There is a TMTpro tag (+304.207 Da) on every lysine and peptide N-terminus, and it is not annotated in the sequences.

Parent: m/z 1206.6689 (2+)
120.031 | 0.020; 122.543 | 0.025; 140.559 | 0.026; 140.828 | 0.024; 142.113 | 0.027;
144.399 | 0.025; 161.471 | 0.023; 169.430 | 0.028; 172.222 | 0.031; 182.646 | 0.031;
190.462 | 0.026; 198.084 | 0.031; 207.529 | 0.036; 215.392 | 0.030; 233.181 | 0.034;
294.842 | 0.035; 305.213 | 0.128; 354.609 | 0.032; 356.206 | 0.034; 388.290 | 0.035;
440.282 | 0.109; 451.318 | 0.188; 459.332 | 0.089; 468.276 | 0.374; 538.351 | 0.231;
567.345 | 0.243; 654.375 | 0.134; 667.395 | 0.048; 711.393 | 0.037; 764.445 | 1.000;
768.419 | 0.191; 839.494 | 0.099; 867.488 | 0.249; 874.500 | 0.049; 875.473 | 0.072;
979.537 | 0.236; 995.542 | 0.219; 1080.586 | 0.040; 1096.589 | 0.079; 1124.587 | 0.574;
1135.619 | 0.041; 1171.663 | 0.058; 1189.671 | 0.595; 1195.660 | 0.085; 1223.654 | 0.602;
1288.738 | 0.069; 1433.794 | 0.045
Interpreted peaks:
ion	m/z
y1 +K	451.318
y2 +S	538.351
y3 +E	667.395
y4 +P	764.445
y6 +SQ	979.537
y8 +PL	1189.671
y9 +V	1288.738
b1 +Y	468.276
b2 +V	567.345
b3 +S	654.375
b4 +G	711.393
b5 +G	768.419
b6 +V	867.488
b7 +Q	995.542
b8 +E	1124.587
b9 +V	1223.654
b11 +PL	1433.794
y5-H2O	874.500
y5-NH3	875.473
y8-H2O	1171.663
a1	440.282
a6	839.494
a8	1096.589
a9	1195.660
intact tag	305.213
Top candidate: YVSGGVQEVPLSQPESK (prob. 99%)
Mods: only the fixed ones | Molecular formula: C95[13C]14H176N22[15N]4O34 | Calculated mass: 2411.3193 Da | Precursor error: +1.6 ppm | Matched intensity: 89% | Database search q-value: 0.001 | From protein: Collagen alpha-3(VI) chain (Col6a3, E9PWQ3) | Protein's organism: Mus musculus | Termini: one end was not made by the enzyme | Residues the ladder does not order: P10-L11, S12-Q13

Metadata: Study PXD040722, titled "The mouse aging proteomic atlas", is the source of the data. Origin (species): Mus musculus. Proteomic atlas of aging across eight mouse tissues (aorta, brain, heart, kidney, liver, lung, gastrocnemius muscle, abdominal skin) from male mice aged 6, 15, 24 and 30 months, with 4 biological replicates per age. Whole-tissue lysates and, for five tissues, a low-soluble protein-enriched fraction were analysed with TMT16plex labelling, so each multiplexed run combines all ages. Conditions of this sample: strain: C57BL/6J; genotype: wild type; mixed in run: ages 6, 15, 24 and 30 months. Peptides were produced with trypsin as the protease. The data come from Orbitrap Fusion Lumos.